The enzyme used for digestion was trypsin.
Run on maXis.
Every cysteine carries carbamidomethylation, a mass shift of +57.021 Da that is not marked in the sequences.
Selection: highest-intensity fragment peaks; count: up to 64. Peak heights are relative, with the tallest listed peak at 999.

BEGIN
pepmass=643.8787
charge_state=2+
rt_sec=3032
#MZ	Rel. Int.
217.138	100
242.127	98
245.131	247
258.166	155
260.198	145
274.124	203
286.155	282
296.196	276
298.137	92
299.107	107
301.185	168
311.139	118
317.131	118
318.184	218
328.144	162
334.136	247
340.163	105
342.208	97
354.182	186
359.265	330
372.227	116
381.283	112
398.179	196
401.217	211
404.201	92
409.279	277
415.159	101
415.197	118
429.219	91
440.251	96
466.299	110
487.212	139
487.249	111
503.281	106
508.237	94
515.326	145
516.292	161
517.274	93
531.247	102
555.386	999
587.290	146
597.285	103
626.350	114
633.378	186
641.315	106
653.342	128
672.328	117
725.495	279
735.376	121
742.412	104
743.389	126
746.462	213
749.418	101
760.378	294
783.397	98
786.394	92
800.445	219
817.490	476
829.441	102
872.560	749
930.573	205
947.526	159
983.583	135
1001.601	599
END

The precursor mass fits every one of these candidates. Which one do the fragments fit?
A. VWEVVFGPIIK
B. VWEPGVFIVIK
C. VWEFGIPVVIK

Answer: C

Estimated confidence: 99%
Ions assigned: 260.20 is y2; 286.16 is b2; 296.20 is PVV internal; 318.18 is FGI internal; 334.14 is EFG internal; 359.27 is y3; 409.28 is IPVV internal; 415.20 is b3; 555.39 is y5; 725.50 is y7; 872.56 is y8; 983.58 is y9-H2O; 1001.60 is y9